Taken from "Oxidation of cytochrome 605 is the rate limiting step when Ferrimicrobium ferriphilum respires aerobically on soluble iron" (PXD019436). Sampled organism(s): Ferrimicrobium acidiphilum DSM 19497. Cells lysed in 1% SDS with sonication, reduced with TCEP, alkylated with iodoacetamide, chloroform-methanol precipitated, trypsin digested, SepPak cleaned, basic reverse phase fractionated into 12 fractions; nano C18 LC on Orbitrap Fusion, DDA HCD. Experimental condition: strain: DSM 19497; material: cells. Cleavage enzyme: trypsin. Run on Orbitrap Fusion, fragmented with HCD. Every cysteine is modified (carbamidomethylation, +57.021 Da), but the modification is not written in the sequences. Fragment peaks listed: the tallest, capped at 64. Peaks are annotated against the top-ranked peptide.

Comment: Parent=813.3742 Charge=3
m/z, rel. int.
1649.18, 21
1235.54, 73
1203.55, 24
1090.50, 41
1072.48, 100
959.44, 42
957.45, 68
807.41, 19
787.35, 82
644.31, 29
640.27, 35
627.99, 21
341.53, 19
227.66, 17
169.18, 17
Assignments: y5 (640.27); b6 (644.31); y6 (787.35); y8 (957.45); b9 (959.44); y9 (1072.48); b10 (1090.50); b11 (1203.55); y10 (1235.54)
Peptide call: MGDVQLIDSMLYDGLFCAFDK
Posterior probability: 90%
Chemical formula: C108H164N24O34S3
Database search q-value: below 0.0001
Species: Ferrimicrobium acidiphilum